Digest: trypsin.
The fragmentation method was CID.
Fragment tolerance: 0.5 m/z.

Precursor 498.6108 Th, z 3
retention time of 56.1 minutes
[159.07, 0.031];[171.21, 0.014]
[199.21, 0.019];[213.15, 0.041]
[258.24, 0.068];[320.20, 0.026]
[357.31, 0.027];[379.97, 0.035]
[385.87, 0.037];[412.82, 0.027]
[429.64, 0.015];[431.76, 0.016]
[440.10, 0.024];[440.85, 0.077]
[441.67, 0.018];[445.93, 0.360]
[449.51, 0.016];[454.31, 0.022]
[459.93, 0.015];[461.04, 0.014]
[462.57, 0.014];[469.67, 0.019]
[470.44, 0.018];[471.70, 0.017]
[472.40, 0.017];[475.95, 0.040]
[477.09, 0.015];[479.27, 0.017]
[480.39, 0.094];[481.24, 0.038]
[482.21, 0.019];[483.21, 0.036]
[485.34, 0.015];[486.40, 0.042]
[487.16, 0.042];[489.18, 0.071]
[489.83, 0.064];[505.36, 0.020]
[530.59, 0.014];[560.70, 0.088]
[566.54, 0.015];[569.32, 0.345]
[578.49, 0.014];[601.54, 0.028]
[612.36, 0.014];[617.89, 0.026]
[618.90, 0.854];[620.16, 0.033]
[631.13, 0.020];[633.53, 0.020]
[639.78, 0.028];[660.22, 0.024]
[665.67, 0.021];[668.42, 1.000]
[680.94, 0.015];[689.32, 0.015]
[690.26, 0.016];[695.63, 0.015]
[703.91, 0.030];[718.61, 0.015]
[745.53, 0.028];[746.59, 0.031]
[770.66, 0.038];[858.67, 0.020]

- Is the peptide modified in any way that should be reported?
  Yes. Mods: a heavy SILAC label on K12 and a heavy SILAC label on R13.

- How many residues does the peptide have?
  A total of 13 residues.

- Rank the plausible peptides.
  SAVVQEGQNFLK(+8.01)R(+10.01) [confident]

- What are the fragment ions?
  159.07 b2
258.24 b3
357.31 b4
440.85 y7^2
445.93 y11^3
560.70 y9-H2O^2 or y9-NH3^2
569.32 y9^2
618.90 y10^2
668.42 y11^2
703.91 y12^2

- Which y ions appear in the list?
  y7, y9, y10, y11 and y12.

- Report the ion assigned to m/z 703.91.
  m/z 703.91, ion y12^2, the last 12 residues (AVVQEGQNFLKR), charge 2+.